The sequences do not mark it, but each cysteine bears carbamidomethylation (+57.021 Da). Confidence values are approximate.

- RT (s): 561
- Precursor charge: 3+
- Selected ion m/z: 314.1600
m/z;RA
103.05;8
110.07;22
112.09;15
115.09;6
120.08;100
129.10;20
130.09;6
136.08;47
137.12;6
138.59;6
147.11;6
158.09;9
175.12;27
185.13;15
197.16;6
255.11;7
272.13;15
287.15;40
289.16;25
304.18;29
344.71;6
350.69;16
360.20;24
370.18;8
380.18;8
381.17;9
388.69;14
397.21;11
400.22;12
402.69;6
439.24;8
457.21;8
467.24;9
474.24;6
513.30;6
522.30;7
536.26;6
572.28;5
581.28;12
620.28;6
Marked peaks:
- 175.12: y1
- 289.16: y2
- 360.20: y3
- 474.24: y4
- 397.21: y6²⁺
- 304.18: b2
- 467.24: b3
- 581.28: b4
- 158.09: y1-NH3
- 272.13: y2-NH3
- 457.21: y4-NH3
- 620.28: y5-NH3
- 388.69: y6-NH3²⁺
- 287.15: b2-NH3
- 439.24: a3
- 112.09: imm. R-NH3
- 120.08: imm. F
- 136.08: imm. Y
Ranking:
- FRYNANR | high, 90%
Modifications: none; Precursor error: -9.9 ppm; Matched intensity: 67%; Backbone bonds with an ion: 6 of 6; Organism: Homo sapiens; Measured neutral mass: 939.458 Da; Order not fixed by the main ion series: none

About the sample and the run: Organism: Homo sapiens. The sample: strain: HEK293; material: cells; extract: total proteome; method: SILAC labelling; fraction: 01. Digestion of the proteins employed trypsin. Fragmented using HCD.